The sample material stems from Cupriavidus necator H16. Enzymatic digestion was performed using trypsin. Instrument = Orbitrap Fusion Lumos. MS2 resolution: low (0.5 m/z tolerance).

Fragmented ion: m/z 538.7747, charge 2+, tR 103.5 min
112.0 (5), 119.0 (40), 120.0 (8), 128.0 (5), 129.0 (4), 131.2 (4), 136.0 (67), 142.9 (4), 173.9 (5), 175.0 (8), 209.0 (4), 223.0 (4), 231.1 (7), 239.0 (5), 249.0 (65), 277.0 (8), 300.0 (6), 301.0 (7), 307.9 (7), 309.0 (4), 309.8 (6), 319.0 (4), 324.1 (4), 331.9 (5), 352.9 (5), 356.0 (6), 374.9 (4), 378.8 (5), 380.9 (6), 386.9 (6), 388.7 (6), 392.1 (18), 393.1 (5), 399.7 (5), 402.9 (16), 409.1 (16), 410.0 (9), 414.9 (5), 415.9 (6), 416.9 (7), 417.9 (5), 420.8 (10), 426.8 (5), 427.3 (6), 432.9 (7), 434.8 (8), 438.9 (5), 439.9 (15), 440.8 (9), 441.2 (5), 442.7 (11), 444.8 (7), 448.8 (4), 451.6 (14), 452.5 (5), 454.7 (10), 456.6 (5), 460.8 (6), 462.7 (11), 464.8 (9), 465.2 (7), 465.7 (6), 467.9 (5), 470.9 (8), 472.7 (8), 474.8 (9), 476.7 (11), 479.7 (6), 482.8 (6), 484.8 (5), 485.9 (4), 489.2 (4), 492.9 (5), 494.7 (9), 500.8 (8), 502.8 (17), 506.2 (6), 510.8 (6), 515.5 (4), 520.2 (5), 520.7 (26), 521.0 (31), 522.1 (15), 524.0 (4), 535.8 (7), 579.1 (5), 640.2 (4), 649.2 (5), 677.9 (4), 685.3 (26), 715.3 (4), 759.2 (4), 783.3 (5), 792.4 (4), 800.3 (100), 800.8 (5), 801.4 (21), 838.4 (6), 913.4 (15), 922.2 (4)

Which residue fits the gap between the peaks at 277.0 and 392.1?
Between the peaks lies a gap of 115.1, matching aspartate (D), for which the residue mass is 115.0.

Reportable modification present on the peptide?
No modification to report.

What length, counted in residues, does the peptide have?
It has 8 residues.

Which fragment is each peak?
120.0 F immonium, 175.0 y(1)+, 249.0 a(2)+, 277.0 b(2)+, 392.1 b(3)+, 393.1 b(3)+ 13C, 409.1 y(3)+, 685.3 y(5)+, 783.3 y(6)-NH3+, 800.3 y(6)+, 913.4 y(7)+

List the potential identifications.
{"YIDYLFSR": 0.99}

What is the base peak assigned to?
You are looking at y(6)+ at m/z 800.3, which corresponds to the last 6 residues (DYLFSR), charge 1+.

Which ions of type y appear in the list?
y1, y3, y5, y6 and y7.

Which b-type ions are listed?
b2 and b3.

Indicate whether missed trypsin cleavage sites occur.
No missed cleavages.